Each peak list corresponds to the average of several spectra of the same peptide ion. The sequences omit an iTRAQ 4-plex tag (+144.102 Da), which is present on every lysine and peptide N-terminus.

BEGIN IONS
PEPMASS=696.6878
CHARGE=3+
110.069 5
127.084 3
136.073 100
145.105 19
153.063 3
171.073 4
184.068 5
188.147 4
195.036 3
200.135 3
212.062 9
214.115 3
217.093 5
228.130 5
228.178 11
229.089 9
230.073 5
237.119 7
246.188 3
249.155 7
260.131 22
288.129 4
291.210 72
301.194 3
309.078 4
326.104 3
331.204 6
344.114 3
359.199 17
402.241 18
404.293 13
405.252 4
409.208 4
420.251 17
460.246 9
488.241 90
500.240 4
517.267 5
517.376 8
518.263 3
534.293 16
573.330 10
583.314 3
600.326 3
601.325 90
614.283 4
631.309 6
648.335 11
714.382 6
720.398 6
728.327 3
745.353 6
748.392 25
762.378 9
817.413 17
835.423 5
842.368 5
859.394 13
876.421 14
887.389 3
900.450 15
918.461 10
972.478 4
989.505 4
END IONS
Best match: DVELFSTYINNNNEK (prob. 99%)
Mods: only the fixed ones; Matched intensity: 80%; Backbone bonds with an ion: 13 of 14
Interpreted peaks: imm. Y 136.073; cleaved tag 145.105; internal IN-CO 200.135; internal IN 228.130; internal NN 229.089; b(1) 260.131; y(1) 291.210; a(2) 331.204; b(2) 359.199; y(2)-H2O 402.241; y(2) 420.251; a(3) 460.246; b(3) 488.241; y(3)-NH3 517.267; y(3)-NH3 13C 518.263; y(3) 534.293; a(4) 573.330; b(4)-H2O 583.314; b(4) 601.325; y(4)-NH3 631.309; y(4) 648.335; a(5) 720.398; y(5)-NH3 745.353; b(5) 748.392; y(5) 762.378; b(6)-H2O 817.413; b(6) 835.423; y(6)-NH3 859.394; y(6) 876.421; b(7)-H2O 918.461; y(7)-NH3 972.478; y(7) 989.505

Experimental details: Species sampled: Plasmodium falciparum. For these spectra the fragmentation method was HCD.